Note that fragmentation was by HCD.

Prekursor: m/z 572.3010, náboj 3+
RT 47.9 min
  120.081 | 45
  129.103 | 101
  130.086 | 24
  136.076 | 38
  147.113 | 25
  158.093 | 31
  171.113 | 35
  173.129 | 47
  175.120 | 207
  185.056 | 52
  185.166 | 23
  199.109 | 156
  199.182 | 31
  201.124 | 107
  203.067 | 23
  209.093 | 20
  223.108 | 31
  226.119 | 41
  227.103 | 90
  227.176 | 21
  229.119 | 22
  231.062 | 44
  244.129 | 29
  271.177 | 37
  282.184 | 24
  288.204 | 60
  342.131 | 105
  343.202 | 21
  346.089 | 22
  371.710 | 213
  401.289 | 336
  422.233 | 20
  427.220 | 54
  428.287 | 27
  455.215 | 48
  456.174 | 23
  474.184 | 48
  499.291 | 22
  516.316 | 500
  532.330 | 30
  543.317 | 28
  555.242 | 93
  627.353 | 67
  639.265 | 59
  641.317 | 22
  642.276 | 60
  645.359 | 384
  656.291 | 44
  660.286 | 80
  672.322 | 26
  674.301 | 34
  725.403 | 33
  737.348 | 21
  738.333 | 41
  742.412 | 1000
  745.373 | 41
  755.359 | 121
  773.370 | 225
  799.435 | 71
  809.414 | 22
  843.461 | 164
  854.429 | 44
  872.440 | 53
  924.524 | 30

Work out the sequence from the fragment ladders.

From precursor m/z 572.3010 and charge 3+, the neutral mass comes to 1713.881 Da.

The y ladder begins at 19.018 (water plus a proton) and is read from the C-terminus:
y1 175.120: +156.102 = R
y2 288.204: +113.084 = L/I
y3 401.289: +113.085 = L/I
y4 516.316: +115.027 = D
y5 645.359: +129.043 = E
y6 742.412: +97.053 = P
y7 843.461: +101.049 = T
From the last y ion to the whole peptide (MH+): 871.43 = an open gap

The b ions, taken from the N-terminus, build up from a proton (1.007):
b2 231.062: +230.055 = tentatively D + D
b3 346.089: +115.027 = D
b4 474.184: +128.095 = K
b6 660.286: +186.102 = a gap consistent with S + V
b7 773.370: +113.084 = L/I
b8 872.440: +99.070 = V

Sequence with mass gaps: <gap 230.055>DK<gap 186.102>LVTPEDLLR. L stands for leucine or isoleucine, which have the same mass.

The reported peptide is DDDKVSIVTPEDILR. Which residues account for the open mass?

DD accounts for the 230.055 gap (calc. 230.054).
VS accounts for the 186.102 gap (calc. 186.100).
Its calculated mass is 1713.878 Da, and the precursor gives 1713.881.

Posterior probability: 99%
Peak annotations:
* 158.093 = y1-NH3
* 171.113 = internal TP-CO
* 173.129 = internal SI-CO
* 175.120 = y1
* 199.109 = internal TP
* 199.182 = internal IL-CO
* 201.124 = internal SI
* 203.067 = a2
* 209.093 = internal PE-H2O
* 227.103 = internal PE
* 227.176 = internal IL
* 229.119 = internal DI
* 231.062 = b2
* 244.129 = internal DK
* 271.177 = y2-NH3
* 288.204 = y2
* 342.131 = internal PED
* 346.089 = b3
* 371.710 = y6^2
* 401.289 = y3
* 422.233 = y7^2
* 427.220 = internal VTPE
* 428.287 = internal KVSI
* 455.215 = internal PEDI
* 456.174 = b4-H2O
* 474.184 = b4
* 499.291 = y4-NH3
* 516.316 = y4
* 555.242 = b5-H2O
* 627.353 = y5-H2O
* 642.276 = b6-H2O
* 645.359 = y5
* 660.286 = b6
* 742.412 = y6
* 745.373 = a7
* 755.359 = b7-H2O
* 773.370 = b7
* 843.461 = y7
* 854.429 = b8-H2O
* 872.440 = b8
* 924.524 = y8-H2O